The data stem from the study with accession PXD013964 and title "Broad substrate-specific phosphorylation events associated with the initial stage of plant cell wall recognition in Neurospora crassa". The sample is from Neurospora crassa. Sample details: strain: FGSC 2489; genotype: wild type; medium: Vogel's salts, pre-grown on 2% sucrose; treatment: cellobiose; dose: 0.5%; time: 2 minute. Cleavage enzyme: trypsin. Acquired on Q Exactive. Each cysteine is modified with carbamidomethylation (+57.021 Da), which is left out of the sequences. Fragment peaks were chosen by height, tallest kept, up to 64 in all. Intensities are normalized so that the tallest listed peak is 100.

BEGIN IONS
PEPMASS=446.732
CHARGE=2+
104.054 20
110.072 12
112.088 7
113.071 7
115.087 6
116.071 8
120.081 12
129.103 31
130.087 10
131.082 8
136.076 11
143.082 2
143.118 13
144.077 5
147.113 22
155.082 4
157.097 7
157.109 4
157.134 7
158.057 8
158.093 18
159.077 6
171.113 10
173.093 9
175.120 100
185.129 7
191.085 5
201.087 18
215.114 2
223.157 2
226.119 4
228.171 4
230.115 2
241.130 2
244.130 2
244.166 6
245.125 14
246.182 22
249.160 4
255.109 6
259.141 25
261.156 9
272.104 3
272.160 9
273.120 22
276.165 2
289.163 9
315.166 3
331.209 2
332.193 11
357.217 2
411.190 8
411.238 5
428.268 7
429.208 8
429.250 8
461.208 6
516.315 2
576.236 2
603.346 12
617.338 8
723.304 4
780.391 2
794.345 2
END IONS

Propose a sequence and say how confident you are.
1. ASMSAIANK | very high, 99%

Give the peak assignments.
104.054 Imm-M | 129.103 y1-H2O | 130.087 y1-NH3 | 131.082 a2 | 147.113 y1 | 159.077 b2 | 244.130 y2-NH3 | 261.156 y2 | 272.104 b3-H2O | 315.166 y3-NH3 | 332.193 y3 | 516.315 y5 | 603.346 y6